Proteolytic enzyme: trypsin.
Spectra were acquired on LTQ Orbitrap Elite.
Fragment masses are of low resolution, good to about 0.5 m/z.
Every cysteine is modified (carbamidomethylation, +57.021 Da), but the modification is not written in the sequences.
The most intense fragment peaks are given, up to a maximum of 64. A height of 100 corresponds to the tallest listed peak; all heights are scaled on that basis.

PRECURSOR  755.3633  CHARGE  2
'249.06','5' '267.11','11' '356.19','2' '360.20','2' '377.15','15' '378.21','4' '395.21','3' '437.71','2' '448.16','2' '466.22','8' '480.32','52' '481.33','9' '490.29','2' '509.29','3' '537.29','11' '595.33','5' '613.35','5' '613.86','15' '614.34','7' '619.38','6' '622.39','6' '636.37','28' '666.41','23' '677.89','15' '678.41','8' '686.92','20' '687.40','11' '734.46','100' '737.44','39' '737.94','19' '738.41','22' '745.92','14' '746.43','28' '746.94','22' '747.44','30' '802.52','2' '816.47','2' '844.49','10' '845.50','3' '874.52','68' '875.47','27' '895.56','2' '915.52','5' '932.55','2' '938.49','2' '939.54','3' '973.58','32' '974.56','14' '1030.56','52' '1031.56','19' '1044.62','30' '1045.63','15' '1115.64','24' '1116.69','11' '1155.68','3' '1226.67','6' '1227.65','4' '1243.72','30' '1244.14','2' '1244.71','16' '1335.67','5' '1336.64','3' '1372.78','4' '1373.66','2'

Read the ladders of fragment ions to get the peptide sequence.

The precursor ion at m/z 755.3633 carries charge 2+, so its neutral mass is 1508.712 Da.

y ions in order from the C-terminus, measured from water plus a proton (19.018):
y? 480.32: +461.30 = unidentified residues
y? 595.33: +115.01 = D
y? 666.41: +71.08 = A
y? 737.44: +71.03 = A
y? 874.52: +137.08 = H
y? 973.58: +99.06 = V
y? 1044.62: +71.04 = A
y? 1115.64: +71.02 = A
y? 1243.72: +128.08 = K/Q
y? 1372.78: +129.06 = E
Subtract the last y ion from the whole peptide (MH+): 136.94 = H

The b ladder begins at 1.007 (a proton) and is read from the N-terminus:
b2 267.11: +266.10 = a gap that fits E + H (order open)
b3 395.21: +128.10 = K/Q
b4 466.22: +71.01 = A
b5 537.29: +71.07 = A
b6 636.37: +99.08 = V
b8 844.49: +208.12 = a gap that fits A + H (order open)
b9 915.52: +71.03 = A
b10 1030.56: +115.04 = D
b? 1335.67: +305.11 = unidentified residues
Last b ion to whole peptide (MH+, less water): 156.04 = R

Result: HE(K/Q)AAVHAAD<305.11>R, incomplete where a mass is shown.

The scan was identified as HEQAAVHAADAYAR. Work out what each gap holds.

305.11 Da is AYA, whose residues add up to 305.138.
The whole peptide comes to 1508.712 Da, against 1508.712 measured.

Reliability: high, 99%
Assigned peaks: 249.06 b2-18 | 267.11 b2 | 377.15 b3-18 | 395.21 b3 | 437.71 y8^2 | 466.22 b4 | 480.32 y4 | 481.33 y4 M+1 | 509.29 a5 | 537.29 b5 | 595.33 y5 | 613.35 y12-18^2 | 619.38 b6-17 | 622.39 y12^2 | 636.37 b6 | 666.41 y6 | 677.89 y13-18^2 | 686.92 y13^2 | 737.44 y7 | 746.43 p-18^2 | 816.47 a8 | 844.49 b8 | 845.50 b8 M+1 | 874.52 y8 | 875.47 y8 M+1 | 915.52 b9 | 973.58 y9 | 974.56 y9 M+1 | 1030.56 b10 | 1031.56 b10 M+1 | 1044.62 y10 | 1045.63 y10 M+1 | 1115.64 y11 | 1116.69 y11 M+1 | 1226.67 y12-17 | 1227.65 y12-17 M+1 | 1243.72 y12 | 1335.67 b13 | 1336.64 b13 M+1 | 1372.78 y13 | 1373.66 y13 M+1